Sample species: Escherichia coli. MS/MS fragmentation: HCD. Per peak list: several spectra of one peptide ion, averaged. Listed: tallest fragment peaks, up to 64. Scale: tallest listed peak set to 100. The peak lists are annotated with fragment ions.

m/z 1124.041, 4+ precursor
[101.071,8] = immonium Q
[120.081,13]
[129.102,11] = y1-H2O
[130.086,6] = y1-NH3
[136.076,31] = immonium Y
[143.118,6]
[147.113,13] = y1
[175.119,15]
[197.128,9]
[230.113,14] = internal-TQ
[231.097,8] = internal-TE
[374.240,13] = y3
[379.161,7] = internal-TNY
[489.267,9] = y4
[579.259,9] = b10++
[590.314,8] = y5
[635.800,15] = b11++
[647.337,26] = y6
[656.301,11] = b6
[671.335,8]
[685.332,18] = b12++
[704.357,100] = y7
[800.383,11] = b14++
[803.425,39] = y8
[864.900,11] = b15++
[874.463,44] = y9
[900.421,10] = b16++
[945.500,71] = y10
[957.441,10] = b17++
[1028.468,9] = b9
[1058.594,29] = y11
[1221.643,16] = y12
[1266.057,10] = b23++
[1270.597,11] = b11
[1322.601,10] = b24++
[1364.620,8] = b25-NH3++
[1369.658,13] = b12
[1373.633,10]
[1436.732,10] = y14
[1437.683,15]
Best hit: TPGREDKEDEIVTEEANSNTEEGLTQLATNYIAAVGGTDNLK (confidence 0.99)
Modifications: none
Chemical formula: C187H302N52O76
Calculated monoisotopic mass: 4492.1365 Da
Bonds covered: 23 of 41
Source protein: PTS system N-acetylglucosamine-specific EIICBA component (nagE, P09323)
Residues: 366-407
Taxon: Escherichia coli